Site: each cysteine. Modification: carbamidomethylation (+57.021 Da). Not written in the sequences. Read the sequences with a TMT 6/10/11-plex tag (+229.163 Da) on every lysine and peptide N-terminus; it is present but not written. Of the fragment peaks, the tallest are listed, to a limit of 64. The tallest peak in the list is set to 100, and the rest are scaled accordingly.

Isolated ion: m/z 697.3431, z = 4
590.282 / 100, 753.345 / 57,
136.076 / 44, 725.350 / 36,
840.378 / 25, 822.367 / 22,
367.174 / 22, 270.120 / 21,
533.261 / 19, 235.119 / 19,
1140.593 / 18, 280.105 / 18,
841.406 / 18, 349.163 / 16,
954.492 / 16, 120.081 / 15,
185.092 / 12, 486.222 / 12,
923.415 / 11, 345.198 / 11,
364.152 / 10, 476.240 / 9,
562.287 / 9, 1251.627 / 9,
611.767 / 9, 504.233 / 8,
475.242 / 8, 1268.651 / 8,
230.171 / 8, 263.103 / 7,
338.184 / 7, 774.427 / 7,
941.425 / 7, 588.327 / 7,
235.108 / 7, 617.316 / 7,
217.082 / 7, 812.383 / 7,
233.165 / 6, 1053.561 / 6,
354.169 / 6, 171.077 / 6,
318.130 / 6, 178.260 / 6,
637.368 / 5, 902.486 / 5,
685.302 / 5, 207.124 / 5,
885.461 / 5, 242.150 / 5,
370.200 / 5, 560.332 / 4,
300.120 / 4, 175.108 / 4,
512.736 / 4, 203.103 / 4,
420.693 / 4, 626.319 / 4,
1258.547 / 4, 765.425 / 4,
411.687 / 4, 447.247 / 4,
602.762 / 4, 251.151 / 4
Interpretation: DMGGYSTTTDFIQSVISHLHPHGG [near certain]
Modified residues: only the fixed ones
Calculated monoisotopic mass: 2785.3333 Da
Precursor error: +3.6 ppm
Cleavages seen: 17 of 23
Species: Cricetulus griseus
Neutral mass: 2785.343 Da
Residues the ladder does not order: T8-D10, F11-I12, S17-H18, H22-G24
Annotated peaks:
y3 270.120
y4 367.174
y5 504.233
y6 617.316
y8 841.406
y9 954.492
y10 1053.561
y11 1140.593
y12 1268.651
b1 345.198
b2 476.240
b3 533.261
b4 590.282
b5 753.345
b6 840.378
b7 941.425
b10 1258.547
y4-H2O 349.163
y12-NH3 1251.627
y12-NH3²⁺ 626.319
b6-H2O 822.367
b7-H2O 923.415
a4 562.287
a5 725.350
a6 812.383
int(TT-CO) 175.108
int(TT-H2O) 185.092
int(TT) 203.103
int(HP-CO) 207.124
int(TD) 217.082
int(DF-CO) 235.108
int(HP) 235.119
int(IQ) 242.150
int(HL) 251.151
int(DF) 263.103
int(TTD-H2O) 300.120
int(TTD) 318.130
int(ISH) 338.184
int(TDF) 364.152
int(SHLH) 475.242
imm F 120.081
imm Y 136.076
cleaved tag 230.171

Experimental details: Taxon: Cricetulus griseus. Sample conditions: tmt channels: CHO-K1-IgG cells, CHL-YN-IgG cells, lung tissue (triplicates); fraction: 24. Digest: trypsin. For these measurements the instrument was Orbitrap Fusion Lumos and fragmentation was done by HCD.